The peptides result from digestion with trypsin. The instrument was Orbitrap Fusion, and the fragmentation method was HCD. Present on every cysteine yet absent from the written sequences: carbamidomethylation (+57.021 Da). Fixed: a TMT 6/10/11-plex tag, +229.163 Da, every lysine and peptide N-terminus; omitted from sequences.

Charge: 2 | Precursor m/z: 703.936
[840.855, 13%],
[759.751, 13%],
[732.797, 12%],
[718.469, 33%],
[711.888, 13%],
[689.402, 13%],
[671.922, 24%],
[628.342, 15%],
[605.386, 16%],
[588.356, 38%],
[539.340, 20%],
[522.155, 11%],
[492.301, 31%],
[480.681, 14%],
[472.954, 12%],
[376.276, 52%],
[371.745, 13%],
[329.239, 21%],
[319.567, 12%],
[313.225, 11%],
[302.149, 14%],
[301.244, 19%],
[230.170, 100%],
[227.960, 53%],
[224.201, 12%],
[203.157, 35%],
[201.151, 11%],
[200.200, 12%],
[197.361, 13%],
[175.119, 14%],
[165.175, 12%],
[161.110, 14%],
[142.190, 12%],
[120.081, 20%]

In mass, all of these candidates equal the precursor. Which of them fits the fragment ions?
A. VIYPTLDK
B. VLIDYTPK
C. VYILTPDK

C; VYILTPDK.

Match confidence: very strong
Marked peaks: 230.170 [cleaved tag], 301.244 [a1], 329.239 [b1], 376.276 [y1], 492.301 [b2], 588.356 [y3], 605.386 [b3], 689.402 [y4], 718.469 [b4]